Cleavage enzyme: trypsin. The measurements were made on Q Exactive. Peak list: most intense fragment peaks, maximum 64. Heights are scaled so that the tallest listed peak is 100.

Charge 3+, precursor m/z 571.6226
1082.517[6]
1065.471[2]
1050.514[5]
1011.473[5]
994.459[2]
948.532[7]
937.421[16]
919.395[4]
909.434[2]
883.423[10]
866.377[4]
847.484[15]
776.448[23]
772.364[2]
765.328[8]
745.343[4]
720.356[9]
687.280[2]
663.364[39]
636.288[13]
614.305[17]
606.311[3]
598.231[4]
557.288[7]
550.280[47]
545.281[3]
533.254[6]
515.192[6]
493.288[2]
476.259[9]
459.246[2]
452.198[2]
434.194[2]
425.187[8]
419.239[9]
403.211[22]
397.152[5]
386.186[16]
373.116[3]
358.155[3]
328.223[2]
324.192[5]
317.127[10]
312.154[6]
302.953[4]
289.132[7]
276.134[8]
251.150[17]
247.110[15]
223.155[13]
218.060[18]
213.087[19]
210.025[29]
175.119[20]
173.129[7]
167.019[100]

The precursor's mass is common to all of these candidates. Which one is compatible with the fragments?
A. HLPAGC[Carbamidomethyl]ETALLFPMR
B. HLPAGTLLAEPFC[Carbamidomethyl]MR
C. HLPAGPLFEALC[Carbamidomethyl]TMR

A

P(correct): 99%
Annotated peaks: 175.119 y1, 218.060 internal GC[Carbamidomethyl], 223.155 a2, 251.150 b2, 289.132 y2-NH3, 386.186 y3-NH3, 403.211 y3, 419.239 b4, 476.259 b5, 515.192 internal PAGC[Carbamidomethyl]E, 533.254 y4-NH3, 550.280 y4, 636.288 b6, 663.364 y5, 765.328 b7, 776.448 y6, 847.484 y7, 866.377 b8, 937.421 b9, 948.532 y8